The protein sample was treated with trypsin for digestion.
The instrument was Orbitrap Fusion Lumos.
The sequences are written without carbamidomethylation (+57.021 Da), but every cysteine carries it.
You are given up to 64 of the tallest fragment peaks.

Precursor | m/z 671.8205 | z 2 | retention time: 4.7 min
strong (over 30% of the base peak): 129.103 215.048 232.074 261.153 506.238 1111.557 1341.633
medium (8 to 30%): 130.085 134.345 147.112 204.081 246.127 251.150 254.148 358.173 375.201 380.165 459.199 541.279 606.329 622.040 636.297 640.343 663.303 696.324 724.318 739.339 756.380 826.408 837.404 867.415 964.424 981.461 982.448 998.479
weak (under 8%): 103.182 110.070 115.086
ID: ACINQHLMNNK
Probability: 99%
Calculated monoisotopic mass: 1341.6282 Da
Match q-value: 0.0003
Observed mass: 1341.626 Da
Order not shown by the fragments: none
Ions assigned: Imm-H (110.070), y1-H2O+ (129.103), y1-NH3+ (130.085), y1+ (147.112), a2+ (204.081), b2+ (232.074), internal HL (251.150), y2+ (261.153), y3-NH3+ (358.173), y3+ (375.201), internal NQH (380.165), b4+ (459.199), y4+ (506.238), y10++ (636.297), precursor-NH3++ (663.303), a6+ (696.324), b6+ (724.318), y6+ (756.380), b7+ (837.404), y7-NH3+ (867.415), y8-NH3+ (981.461), y8+ (998.479), y9+ (1111.557)